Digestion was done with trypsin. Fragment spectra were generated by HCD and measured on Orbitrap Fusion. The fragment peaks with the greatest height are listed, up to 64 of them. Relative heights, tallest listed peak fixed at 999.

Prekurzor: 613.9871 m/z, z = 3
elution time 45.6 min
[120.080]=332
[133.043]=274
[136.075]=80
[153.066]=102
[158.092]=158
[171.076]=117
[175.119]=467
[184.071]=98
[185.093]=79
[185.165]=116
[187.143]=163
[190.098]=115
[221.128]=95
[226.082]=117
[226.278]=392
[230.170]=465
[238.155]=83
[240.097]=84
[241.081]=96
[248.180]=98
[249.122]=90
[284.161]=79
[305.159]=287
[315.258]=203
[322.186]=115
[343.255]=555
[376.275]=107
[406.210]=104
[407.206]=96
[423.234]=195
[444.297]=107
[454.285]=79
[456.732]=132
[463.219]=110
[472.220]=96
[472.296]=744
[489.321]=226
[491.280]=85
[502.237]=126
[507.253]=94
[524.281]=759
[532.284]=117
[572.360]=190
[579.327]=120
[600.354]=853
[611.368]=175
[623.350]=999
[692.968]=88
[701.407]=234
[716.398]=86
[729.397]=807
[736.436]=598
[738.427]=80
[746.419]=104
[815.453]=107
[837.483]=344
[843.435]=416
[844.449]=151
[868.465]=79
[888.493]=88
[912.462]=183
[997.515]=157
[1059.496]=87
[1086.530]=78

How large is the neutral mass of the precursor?
It comes to 1838.939 Da, via (m/z − 1.00728) × 3.

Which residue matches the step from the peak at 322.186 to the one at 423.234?
The gap equals 101.048 and corresponds to threonine (T), which has a residue mass of 101.048.

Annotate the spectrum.
y1 = 175.119 | y2 = 322.186 | y3 = 423.234 | y4 = 524.281 | y5 = 623.350 | y6 = 736.436 | y7 = 837.483 | y8 = 997.515 | b1 = 343.255 | b2 = 472.296 | b3 = 600.354 | b4 = 729.397 | b5 = 843.435 | y1-NH3 = 158.092 | y2-NH3 = 305.159 | y3-NH3 = 406.210 | y4-NH3 = 507.253 | b2-H2O = 454.285 | a1 = 315.258 | a2 = 444.297 | a3 = 572.360 | internal TF-CO = 221.128 | internal TF = 249.122 | imm(F) = 120.080 | imm(C(cam)) = 133.043 | whole tag = 230.170

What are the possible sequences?
[+229.1629]-LEQENC[+57.0215]TLVTTFR (prob. 0.99)

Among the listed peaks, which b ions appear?
b1, b2, b3, b4 and b5.

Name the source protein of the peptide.
WD repeat and FYVE domain-containing protein 2 (WDFY2, Q96P53), residues 184 to 196.

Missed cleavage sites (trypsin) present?
The peptide contains none.

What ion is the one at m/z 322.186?
m/z 322.186 = y2; the last 2 residues (FR), charge 1+.